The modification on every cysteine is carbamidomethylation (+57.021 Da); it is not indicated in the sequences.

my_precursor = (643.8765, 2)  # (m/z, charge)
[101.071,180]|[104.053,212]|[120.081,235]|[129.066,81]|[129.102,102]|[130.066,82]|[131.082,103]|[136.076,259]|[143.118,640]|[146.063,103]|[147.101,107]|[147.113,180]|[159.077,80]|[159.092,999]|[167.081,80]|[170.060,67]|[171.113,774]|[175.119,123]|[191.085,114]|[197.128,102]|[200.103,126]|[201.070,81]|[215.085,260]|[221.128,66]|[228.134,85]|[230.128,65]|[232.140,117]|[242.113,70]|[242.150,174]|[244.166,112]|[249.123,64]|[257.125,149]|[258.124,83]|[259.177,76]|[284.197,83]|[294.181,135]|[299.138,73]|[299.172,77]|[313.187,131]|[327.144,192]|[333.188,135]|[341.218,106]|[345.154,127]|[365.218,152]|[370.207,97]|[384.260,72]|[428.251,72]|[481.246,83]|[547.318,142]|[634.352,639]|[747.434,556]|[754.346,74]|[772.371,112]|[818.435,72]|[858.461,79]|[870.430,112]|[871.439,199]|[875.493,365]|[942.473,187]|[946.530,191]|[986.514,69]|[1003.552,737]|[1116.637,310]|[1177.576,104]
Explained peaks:
101.07: Q immonium
129.07: GA internal
131.08: TG-CO internal
143.12: a2+
159.08: TG internal
171.11: b2+
175.12: y1+
200.10: AQ internal
232.14: y2+
242.15: QL internal
257.13: GAQ internal
284.20: b3+
313.19: AQL internal
333.19: y3+
341.22: b4+
365.22: y7-H2O++
370.21: LGAQ internal
547.32: y5+
634.35: y6+
747.43: y7+
858.46: y8-NH3+
875.49: y8+
946.53: y9+
1003.55: y10+
1116.64: y11+
Leading candidate: AVLGAQLSTLTGR [0.99]
PTMs: none
Chemical formula: C55H99N17O18
Monoisotopic mass: 1285.7354 Da
Error: +2.4 ppm
Backbone bonds with an ion: 10 of 12
Protein: Cilia- and flagella-associated protein 43 (CHLRE_08g374700v5, A0A2K3DHL8)
Observed mass: 1285.738 Da

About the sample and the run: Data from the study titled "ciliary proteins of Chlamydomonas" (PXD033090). The sample was taken from Chlamydomonas reinhardtii. Recorded for this sample: strain: 21gr (CC-1690, mt+); genotype: wild type; material: cilia. Protein digestion was performed with trypsin. Note that the data were acquired on Q Exactive HF with HCD fragmentation.